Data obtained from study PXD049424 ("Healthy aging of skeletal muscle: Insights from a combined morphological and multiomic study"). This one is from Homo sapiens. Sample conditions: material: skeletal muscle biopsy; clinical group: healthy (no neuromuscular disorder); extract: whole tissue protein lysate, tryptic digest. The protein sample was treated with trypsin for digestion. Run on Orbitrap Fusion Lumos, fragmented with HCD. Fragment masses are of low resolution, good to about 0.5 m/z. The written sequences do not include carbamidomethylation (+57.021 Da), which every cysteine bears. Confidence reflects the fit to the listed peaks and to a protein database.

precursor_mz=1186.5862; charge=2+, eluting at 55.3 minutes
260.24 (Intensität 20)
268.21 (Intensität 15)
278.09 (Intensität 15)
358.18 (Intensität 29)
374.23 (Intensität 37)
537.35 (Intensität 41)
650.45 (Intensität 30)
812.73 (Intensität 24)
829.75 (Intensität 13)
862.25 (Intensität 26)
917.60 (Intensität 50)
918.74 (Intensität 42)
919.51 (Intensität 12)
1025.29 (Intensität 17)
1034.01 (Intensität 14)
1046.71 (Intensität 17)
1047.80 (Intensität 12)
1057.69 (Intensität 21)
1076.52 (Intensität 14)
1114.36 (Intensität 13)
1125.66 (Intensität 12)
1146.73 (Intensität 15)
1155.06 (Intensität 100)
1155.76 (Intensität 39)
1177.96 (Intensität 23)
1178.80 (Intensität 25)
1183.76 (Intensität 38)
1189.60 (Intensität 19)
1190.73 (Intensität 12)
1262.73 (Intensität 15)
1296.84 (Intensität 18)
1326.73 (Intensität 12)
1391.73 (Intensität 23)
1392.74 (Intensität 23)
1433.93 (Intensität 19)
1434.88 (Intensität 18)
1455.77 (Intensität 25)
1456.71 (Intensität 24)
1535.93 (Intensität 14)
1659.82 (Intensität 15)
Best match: IEDMAM[Oxidation]MTHLHEPAVLYNLK
Match confidence: doubtful
Other candidates: IEDM[Oxidation]AMMTHLHEPAVLYNLK (doubtful); IEDMAMM[Oxidation]THLHEPAVLYNLK (doubtful)
Assigned peaks for the leading candidate: 917.60 = y8; 537.35 = y4; 1183.76 = y10; 374.23 = y3; 650.45 = y5; 358.18 = b3; 862.25 = b15^2; 1455.77 = b12; 1456.71 = b12 iso1; 1177.96 = precursor-18^2; 260.24 = y2; 1433.93 = y12; 1189.60 = b10; 1434.88 = y12 iso1; 1296.84 = y11; 1046.71 = y9; 1076.52 = b9; 1326.73 = b11; 1047.80 = y9 iso1; 1190.73 = b10 iso1